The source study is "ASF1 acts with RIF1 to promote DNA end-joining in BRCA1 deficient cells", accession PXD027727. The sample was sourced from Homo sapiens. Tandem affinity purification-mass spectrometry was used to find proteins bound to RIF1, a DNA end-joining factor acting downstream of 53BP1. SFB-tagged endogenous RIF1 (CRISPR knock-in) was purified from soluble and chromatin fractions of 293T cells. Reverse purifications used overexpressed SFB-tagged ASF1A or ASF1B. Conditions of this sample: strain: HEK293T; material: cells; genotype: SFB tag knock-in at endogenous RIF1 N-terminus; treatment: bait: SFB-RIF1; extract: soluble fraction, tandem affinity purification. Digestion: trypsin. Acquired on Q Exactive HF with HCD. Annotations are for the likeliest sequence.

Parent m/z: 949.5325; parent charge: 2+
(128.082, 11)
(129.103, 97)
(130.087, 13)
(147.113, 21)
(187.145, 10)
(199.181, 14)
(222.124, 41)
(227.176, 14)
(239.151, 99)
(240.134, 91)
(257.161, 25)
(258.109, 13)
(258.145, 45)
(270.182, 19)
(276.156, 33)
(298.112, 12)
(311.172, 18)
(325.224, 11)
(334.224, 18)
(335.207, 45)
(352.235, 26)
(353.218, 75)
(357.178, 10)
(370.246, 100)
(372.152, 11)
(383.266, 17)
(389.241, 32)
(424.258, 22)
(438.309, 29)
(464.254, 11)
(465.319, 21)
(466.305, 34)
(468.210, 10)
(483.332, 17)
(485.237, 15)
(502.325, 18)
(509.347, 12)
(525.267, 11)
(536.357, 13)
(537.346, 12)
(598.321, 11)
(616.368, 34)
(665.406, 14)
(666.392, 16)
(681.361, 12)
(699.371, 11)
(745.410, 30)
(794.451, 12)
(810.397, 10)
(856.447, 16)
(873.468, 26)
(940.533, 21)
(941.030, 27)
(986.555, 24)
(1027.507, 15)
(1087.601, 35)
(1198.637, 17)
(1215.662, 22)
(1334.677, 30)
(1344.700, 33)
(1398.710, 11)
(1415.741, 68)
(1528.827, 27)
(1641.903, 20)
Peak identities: 129.103 is y1-H2O; 130.087 is y1-NH3; 147.113 is y1; 199.181 is int(LI-CO); 227.176 is int(LI); 239.151 is b2-H2O; 240.134 is b2-NH3; 257.161 is b2; 258.109 is int(EQ); 258.145 is y2-H2O; 276.156 is y2; 352.235 is b3-H2O; 353.218 is b3-NH3; 357.178 is int(ENL); 370.246 is b3; 372.152 is int(QEN); 389.241 is y3; 465.319 is b4-H2O; 466.305 is b4-NH3; 483.332 is b4; 485.237 is int(LQEN); 502.325 is y4; 536.357 is b5-H2O; 537.346 is b5-NH3; 616.368 is y5; 665.406 is b6-H2O; 699.371 is y12-H2O(2+); 745.410 is y6; 856.447 is y7-NH3; 873.468 is y7; 940.533 is precursor-H2O(2+); 941.030 is precursor-NH3(2+); 986.555 is y8; 1087.601 is y9; 1198.637 is y10-NH3; 1215.662 is y10; 1344.700 is y11; 1398.710 is y12-NH3; 1415.741 is y12; 1528.827 is y13; 1641.903 is y14
ID: QKLIAEQTLQENLIEK
Posterior probability: 99%
Molecular formula: C83H144N22O28 | Calculated mass: 1897.0520 Da | Explained intensity: 76% | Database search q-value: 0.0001 | From protein: Telomere-associated protein RIF1 (RIF1, Q5UIP0) | Organism: Homo sapiens